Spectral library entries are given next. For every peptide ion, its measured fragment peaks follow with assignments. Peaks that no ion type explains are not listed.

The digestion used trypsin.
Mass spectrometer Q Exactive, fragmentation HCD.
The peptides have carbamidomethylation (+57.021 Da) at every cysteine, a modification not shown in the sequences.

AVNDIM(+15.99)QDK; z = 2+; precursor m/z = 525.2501
101.071; 7 Q immonium
104.053; 6 M immonium
129.103; 23 y1-H2O
130.087; 8 y1-NH3
143.118; 100 a2
147.113; 17 y1
171.113; 29 b2
262.141; 6 y2
390.200; 7 y3
400.182; 4 b4
473.236; 7 y4-CH4SO
537.234; 18 y4
586.323; 5 y5-CH4SO
650.320; 13 y5
701.348; 7 y6-CH4SO
765.346; 12 y6
815.389; 31 y7-CH4SO
862.365; 10 y7-NH3
879.391; 46 y7
Certainty: 0.99

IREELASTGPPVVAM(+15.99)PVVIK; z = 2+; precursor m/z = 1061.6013
129.102; 1 y1-H2O
130.087; 2 y1-NH3
147.113; 5 y1
260.197; 10 y2
296.199; 5 internal-PVV
359.269; 5 y3
409.285; 2 internal-PVVI
443.233; 1 internal-M(+15.99)PVV
555.389; 13 y5
625.842; 2 b12^2+
638.427; 2 y6-CH4SO
641.364; 2 b5
675.377; 2 b13^2+
701.891; 1 b14-H2O^2+
702.420; 2 y6
710.896; 2 b14^2+
773.458; 2 y7
784.413; 4 b15^2+
799.437; 2 b7
882.477; 2 b17^2+
957.488; 6 b9
1029.603; 100 precursor-CH4SO^2+
1052.594; 1 precursor-H2O^2+
1222.708; 2 y12
1250.683; 4 b12
1349.738; 9 b13
1420.774; 10 b14
1503.817; 8 b15-CH4SO
1567.822; 14 b15
1863.023; 2 b18
Certainty: 0.99

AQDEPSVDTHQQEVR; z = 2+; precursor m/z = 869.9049
175.120; 24 y1
183.078; 8 b2-NH3
200.103; 36 b2
244.096; 5 internal-QD
274.185; 12 y2
298.107; 5 b3-NH3
315.130; 33 b3
399.191; 5 internal-PSVD
427.149; 5 b4-NH3
444.179; 20 b4
531.294; 5 y4
648.320; 100 y11^2+
659.353; 8 y5
703.846; 25 y12-H2O^2+
704.339; 9 y12-NH3^2+
712.842; 6 y12^2+
770.360; 10 y13^2+
796.411; 19 y6
860.901; 6 precursor-H2O^2+
861.405; 20 precursor-NH3^2+
897.462; 29 y7
1012.482; 34 y8
1111.546; 6 y9
1198.603; 6 y10
1295.636; 76 y11
1539.717; 19 y13
Certainty: 0.99